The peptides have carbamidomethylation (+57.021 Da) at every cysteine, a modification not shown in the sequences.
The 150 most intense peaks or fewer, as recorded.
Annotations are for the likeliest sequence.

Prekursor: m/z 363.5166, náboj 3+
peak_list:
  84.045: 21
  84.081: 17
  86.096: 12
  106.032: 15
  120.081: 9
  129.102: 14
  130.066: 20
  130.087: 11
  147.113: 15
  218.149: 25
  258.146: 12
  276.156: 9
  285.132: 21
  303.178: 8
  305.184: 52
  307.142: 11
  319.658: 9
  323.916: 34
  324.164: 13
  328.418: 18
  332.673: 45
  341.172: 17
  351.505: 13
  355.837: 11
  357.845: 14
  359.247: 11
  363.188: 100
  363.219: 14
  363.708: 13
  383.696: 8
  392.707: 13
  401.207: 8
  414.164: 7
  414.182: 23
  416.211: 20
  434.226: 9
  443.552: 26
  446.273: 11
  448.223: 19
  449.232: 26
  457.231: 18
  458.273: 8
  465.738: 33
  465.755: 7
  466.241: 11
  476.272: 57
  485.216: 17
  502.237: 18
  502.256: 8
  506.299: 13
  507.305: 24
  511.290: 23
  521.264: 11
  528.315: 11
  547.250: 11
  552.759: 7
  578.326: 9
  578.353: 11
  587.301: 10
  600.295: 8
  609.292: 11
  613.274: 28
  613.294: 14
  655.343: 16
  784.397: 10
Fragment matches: y1 = 147.113, y2 = 276.156, y4 = 476.272, b2 = 285.132, b3 = 414.182, b4 = 485.216, b5 = 613.274, b5++ = 307.142, y1-H2O = 129.102, y1-NH3 = 130.087, y2-H2O = 258.146, y2-NH3++ = 130.066, y5-NH3 = 587.301, precursor-NH3+++ = 357.845, Imm-E-H2O = 84.045, Imm-K-NH3 = 84.081, Imm-L/I = 86.096, Imm-F = 120.081
Top hit: FHEAQLSEK [very strong, 99%]
PTMs: none; Precursor error: -1.7 ppm; Explained intensity: 28%; Bonds covered: 6 of 8; From protein: Nuclear pore complex protein Nup155 (NUP155, O75694); Protein positions: 767-775; Precursor neutral mass: 1087.528 Da; Order taken from the database: F1-H2, L6-S7

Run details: The sample derives from Homo sapiens. Shotgun proteome profiling of a human induced pluripotent stem cell line using a long monolithic silica C18 column without prefractionation. Replicate injections were measured to build a protein database; no experimental comparison is designed. Sample details: material: induced pluripotent stem cells; strain: 32R1-P32. Cleaved with trypsin. Measurements were performed with TripleTOF 5600 as the instrument.